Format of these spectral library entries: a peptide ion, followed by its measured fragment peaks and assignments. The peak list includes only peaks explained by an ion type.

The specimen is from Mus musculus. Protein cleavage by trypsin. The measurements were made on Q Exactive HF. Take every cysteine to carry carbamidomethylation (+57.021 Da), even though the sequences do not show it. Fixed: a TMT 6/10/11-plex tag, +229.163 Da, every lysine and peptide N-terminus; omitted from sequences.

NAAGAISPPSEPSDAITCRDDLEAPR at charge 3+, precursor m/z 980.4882
moz:112.088, relInt:12.3, id:R-NH3 immonium
moz:157.098, relInt:10.1, id:internal-SP-CO
moz:158.093, relInt:11.2, id:y1-NH3
moz:175.119, relInt:53.1, id:y1
moz:185.093, relInt:8.2, id:internal-SP
moz:230.171, relInt:100.0, id:cleaved tag
moz:255.146, relInt:31.9, id:y2-NH3
moz:272.173, relInt:21.0, id:y2
moz:282.146, relInt:9.0, id:internal-SPP
moz:300.120, relInt:9.5, id:internal-PSD
moz:316.219, relInt:8.4, id:a1
moz:326.183, relInt:9.3, id:y3-NH3
moz:343.209, relInt:44.7, id:y3
moz:344.213, relInt:45.8, id:b1
moz:387.256, relInt:19.9, id:a2
moz:411.188, relInt:19.0, id:internal-PPSE
moz:415.251, relInt:36.2, id:b2
moz:486.288, relInt:26.3, id:b3
moz:543.310, relInt:38.9, id:b4
moz:585.337, relInt:58.5, id:y5
moz:614.347, relInt:90.1, id:b5
moz:699.439, relInt:10.6, id:a6
moz:700.365, relInt:24.0, id:y6
moz:708.850, relInt:39.2, id:y12++
moz:727.432, relInt:46.4, id:b6
moz:796.456, relInt:15.5, id:b7-H2O
moz:814.464, relInt:47.3, id:b7
moz:815.390, relInt:7.7, id:y7
moz:858.406, relInt:20.6, id:y15++
moz:1054.984, relInt:7.7, id:y19-NH3++
moz:1215.543, relInt:9.9, id:y10-NH3
Conf.: very strong, 99%

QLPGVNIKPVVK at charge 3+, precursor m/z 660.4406
moz:155.082, relInt:2.4, id:internal-PG
moz:169.134, relInt:2.8, id:internal-PV-CO
moz:197.129, relInt:2.5, id:internal-PV
moz:230.171, relInt:100.0, id:cleaved tag
moz:254.150, relInt:2.6, id:internal-PGV
moz:330.234, relInt:16.9, id:a1
moz:358.229, relInt:56.3, id:b1
moz:368.193, relInt:7.3, id:internal-PGVN
moz:376.276, relInt:29.6, id:y1
moz:443.320, relInt:9.2, id:a2
moz:471.314, relInt:25.4, id:b2
moz:475.345, relInt:14.2, id:y2
moz:481.277, relInt:4.0, id:internal-PGVNI
moz:514.864, relInt:2.4, id:y5++
moz:574.411, relInt:4.1, id:y3
moz:585.393, relInt:2.4, id:internal-NIK
moz:625.388, relInt:6.0, id:b4
moz:654.926, relInt:5.3, id:b8++
moz:671.467, relInt:40.9, id:y4
moz:696.463, relInt:4.0, id:a5
moz:724.459, relInt:4.5, id:b5
moz:755.002, relInt:10.3, id:y10++
moz:811.539, relInt:3.0, id:y11++
moz:951.584, relInt:4.0, id:b7
moz:1028.727, relInt:4.2, id:y5
Conf.: very strong, 99%

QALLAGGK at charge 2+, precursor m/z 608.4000
moz:230.171, relInt:100.0, id:cleaved tag
moz:242.151, relInt:3.6, id:internal-LAG
moz:330.234, relInt:1.9, id:a1
moz:358.229, relInt:12.3, id:b1
moz:376.276, relInt:14.2, id:y1
moz:401.271, relInt:13.0, id:a2
moz:429.266, relInt:35.3, id:b2
moz:433.298, relInt:6.8, id:y2
moz:490.320, relInt:14.0, id:y3
moz:514.355, relInt:8.0, id:a3
moz:542.351, relInt:29.9, id:b3
moz:561.356, relInt:15.8, id:y4
moz:627.442, relInt:3.8, id:a4
moz:655.436, relInt:12.7, id:b4
moz:674.442, relInt:14.2, id:y5
moz:726.474, relInt:6.9, id:b5
moz:783.495, relInt:1.7, id:b6
moz:787.525, relInt:3.7, id:y6
moz:840.513, relInt:1.0, id:b7
Conf.: very strong, 99%

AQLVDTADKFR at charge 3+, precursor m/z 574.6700
moz:101.072, relInt:14.4, id:Q immonium
moz:112.087, relInt:7.6, id:R-NH3 immonium
moz:120.081, relInt:15.6, id:F immonium
moz:145.097, relInt:2.6, id:internal-TA-CO
moz:158.093, relInt:10.1, id:y1-NH3
moz:173.092, relInt:2.6, id:internal-TA
moz:175.119, relInt:41.3, id:y1
moz:230.171, relInt:100.0, id:cleaved tag
moz:273.213, relInt:12.9, id:a1
moz:301.208, relInt:26.7, id:b1
moz:305.162, relInt:4.7, id:y2-NH3
moz:322.187, relInt:5.7, id:y2
moz:340.226, relInt:33.0, id:y3++
moz:401.271, relInt:11.0, id:a2
moz:429.267, relInt:72.4, id:b2
moz:473.293, relInt:5.0, id:internal-DK
moz:483.783, relInt:27.9, id:y6++
moz:505.333, relInt:5.2, id:internal-KF
moz:514.357, relInt:14.3, id:a3
moz:525.330, relInt:8.2, id:b3-NH3
moz:542.351, relInt:39.2, id:b3
moz:613.423, relInt:2.5, id:a4
moz:641.419, relInt:14.3, id:b4
moz:662.418, relInt:11.4, id:y3-NH3
moz:679.448, relInt:12.7, id:y3
moz:756.446, relInt:29.9, id:b5
moz:777.445, relInt:4.9, id:y4-NH3
moz:857.495, relInt:4.9, id:b6
moz:865.511, relInt:2.6, id:y5
moz:966.554, relInt:8.9, id:y6
moz:1043.553, relInt:7.8, id:b8
moz:1081.586, relInt:11.2, id:y7
moz:1180.651, relInt:8.2, id:y8
Conf.: very strong, 99%

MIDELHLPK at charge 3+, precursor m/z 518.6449
moz:102.056, relInt:2.1, id:E immonium
moz:110.072, relInt:100.0, id:H immonium
moz:223.156, relInt:6.6, id:internal-LH-CO
moz:230.171, relInt:25.3, id:cleaved tag
moz:237.168, relInt:2.4, id:y2++
moz:251.151, relInt:5.5, id:internal-LH
moz:333.216, relInt:3.2, id:a1
moz:361.211, relInt:9.1, id:b1
moz:376.276, relInt:26.6, id:y1
moz:446.299, relInt:1.8, id:a2
moz:473.329, relInt:65.5, id:y2
moz:474.296, relInt:5.8, id:b2
moz:586.414, relInt:4.0, id:y3
moz:589.323, relInt:33.7, id:b3
moz:690.371, relInt:13.2, id:a4
moz:718.366, relInt:66.3, id:b4
moz:803.456, relInt:11.2, id:a5
moz:831.450, relInt:28.4, id:b5
Conf.: very strong, 99%